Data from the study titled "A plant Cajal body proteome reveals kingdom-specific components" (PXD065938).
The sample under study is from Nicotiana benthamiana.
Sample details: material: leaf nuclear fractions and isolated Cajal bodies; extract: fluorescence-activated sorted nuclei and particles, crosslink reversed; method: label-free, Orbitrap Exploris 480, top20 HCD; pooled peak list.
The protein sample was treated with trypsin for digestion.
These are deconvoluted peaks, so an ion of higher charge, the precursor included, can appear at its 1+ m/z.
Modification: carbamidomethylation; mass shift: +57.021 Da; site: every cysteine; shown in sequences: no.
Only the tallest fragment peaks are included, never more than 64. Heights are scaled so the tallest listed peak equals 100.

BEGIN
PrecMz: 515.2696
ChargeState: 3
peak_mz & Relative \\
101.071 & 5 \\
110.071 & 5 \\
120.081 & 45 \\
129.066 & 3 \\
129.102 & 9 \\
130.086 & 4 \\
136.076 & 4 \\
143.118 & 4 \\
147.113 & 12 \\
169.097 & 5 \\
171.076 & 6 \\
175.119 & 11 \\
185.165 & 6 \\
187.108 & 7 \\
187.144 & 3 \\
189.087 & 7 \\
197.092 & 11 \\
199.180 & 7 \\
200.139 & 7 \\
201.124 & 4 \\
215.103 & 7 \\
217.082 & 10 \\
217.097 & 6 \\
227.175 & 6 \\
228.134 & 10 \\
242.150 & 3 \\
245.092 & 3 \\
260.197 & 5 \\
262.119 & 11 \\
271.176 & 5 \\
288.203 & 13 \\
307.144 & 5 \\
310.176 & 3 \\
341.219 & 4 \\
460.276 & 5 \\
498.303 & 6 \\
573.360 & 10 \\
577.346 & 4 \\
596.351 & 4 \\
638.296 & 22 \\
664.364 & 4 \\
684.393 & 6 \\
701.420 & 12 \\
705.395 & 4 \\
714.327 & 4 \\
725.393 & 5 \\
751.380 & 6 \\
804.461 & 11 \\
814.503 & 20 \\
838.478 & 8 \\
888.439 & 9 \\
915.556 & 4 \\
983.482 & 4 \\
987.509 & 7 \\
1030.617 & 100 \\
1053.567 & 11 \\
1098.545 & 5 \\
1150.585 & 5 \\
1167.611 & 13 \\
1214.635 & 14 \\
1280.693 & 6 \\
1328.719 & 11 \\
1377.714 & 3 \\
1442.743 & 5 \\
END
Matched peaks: y1+ +K at 147.113 | y2+ +C at 307.144 | y5+ +PYA at 638.296 | y6+ +I at 751.380 | y7+ +H at 888.439 | y8+ +V at 987.509 | y10+ +VQ at 1214.635 | y11++ +I at 664.364 | y12+ +D at 1442.743 | b2+ +TD at 217.082 | y1-H2O+ at 129.102 | y1-NH3+ at 130.086 | y9-NH3+ at 1098.545 | a2+ at 189.087 | internal-IVQ at 341.219 | imm(Q) at 101.071 | imm(H) at 110.071 | imm(Y) at 136.076
Potential peptides:
* TDIVQVHIPYACK: 99%
Mods: only the fixed ones; Calculated mass: 1542.7864 Da; Error: +0.3 ppm; Share of listed intensity explained: 24%; Backbone bonds with an ion: 9 of 12; Order not shown by the fragments: V4-Q5, P9-A11